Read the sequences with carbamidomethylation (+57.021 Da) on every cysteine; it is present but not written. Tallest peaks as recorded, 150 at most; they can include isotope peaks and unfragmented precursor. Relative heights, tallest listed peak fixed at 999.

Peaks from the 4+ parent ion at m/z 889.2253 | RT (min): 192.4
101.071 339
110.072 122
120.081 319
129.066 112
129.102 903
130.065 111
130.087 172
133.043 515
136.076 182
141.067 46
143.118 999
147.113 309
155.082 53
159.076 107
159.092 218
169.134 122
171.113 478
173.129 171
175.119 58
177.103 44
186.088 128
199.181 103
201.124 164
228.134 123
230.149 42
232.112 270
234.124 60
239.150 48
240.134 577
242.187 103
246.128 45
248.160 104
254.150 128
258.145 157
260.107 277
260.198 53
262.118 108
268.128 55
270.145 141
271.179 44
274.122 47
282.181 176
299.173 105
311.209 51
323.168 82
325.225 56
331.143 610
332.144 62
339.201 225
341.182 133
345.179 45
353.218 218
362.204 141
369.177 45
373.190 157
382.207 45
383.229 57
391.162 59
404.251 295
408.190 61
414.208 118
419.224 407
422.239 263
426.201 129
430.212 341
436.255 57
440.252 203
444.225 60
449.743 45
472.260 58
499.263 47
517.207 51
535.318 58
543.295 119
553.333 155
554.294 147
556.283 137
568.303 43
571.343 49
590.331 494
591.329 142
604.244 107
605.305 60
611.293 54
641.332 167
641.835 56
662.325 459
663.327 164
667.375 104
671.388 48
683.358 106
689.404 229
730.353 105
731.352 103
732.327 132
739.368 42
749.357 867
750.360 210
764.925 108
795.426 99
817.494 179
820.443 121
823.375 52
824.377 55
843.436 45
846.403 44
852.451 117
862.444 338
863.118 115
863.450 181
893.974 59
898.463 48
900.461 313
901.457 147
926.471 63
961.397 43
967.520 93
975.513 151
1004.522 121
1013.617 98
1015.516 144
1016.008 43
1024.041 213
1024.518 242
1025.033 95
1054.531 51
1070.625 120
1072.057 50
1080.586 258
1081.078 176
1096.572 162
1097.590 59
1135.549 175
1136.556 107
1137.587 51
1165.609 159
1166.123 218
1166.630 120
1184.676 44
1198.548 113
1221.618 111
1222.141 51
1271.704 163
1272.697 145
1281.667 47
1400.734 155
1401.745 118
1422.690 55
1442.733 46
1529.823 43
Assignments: 147.113 y1, 260.198 y2, 404.251 y4, 590.331 y5, 689.404 y6, 817.494 y7, 1013.617 y9, 1070.625 y10, 1184.676 y11, 1271.704 y12, 1400.734 y13, 764.925 y14++, 1024.041 y18++, 1080.586 y19++, 1165.609 y21++, 1004.522 y28+++, 171.113 b2, 331.143 b3, 430.212 b4, 543.295 b5, 671.388 b6, 843.436 b8, 900.461 b9, 499.263 b10++, 1096.572 b11, 1281.667 b13, 641.332 b13++, 129.102 y1-H2O, 130.087 y1-NH3, 242.187 y2-H2O, 820.443 y15-NH3++, 1015.516 y18-NH3++, 1072.057 y19-NH3++, 143.118 a2, 240.134 int(GSI-H2O), 254.150 int(GPV), 258.145 int(GSI), 299.173 int(QGI), 325.225 int(PVK), 345.179 int(KES), 369.177 int(DGPV), 373.190 int(CVL), 382.207 int(GPVQ), 391.162 int(NFE), 444.225 int(WGSI), 472.260 int(VCVL), 101.071 immonium Q, 120.081 immonium F, 133.043 immonium C(cam), 159.092 immonium W, 332.144 b3 isotope, 591.329 y5 isotope, 641.835 b13++ isotope, 901.457 b9 isotope, 1016.008 y18-NH3++ isotope, 1081.078 y19++ isotope, 1272.697 y12 isotope, 1401.745 y13 isotope
Assignment: AVCVLKGDGPVQGIINFEQKESNGPVKVWGSIK (high, 99%)
Formula: C159H257N43O47S; Theoretical neutral mass: 3552.8763 Da; Precursor mass error: -1.2 ppm; Bond coverage: 25 of 32; Protein: Superoxide dismutase [Cu-Zn] (SOD1, P00441); Species: Homo sapiens; Precursor neutral mass: 3552.872 Da

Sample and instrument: Material from Homo sapiens was analysed. Conditions of this sample: material: peripheral blood mononuclear cells; treatment: inflammatory stimulation; extract: cytoplasmic protein fraction; method: Q Exactive, shotgun LC-MS/MS. Enzyme: trypsin. Peptides were fragmented with HCD.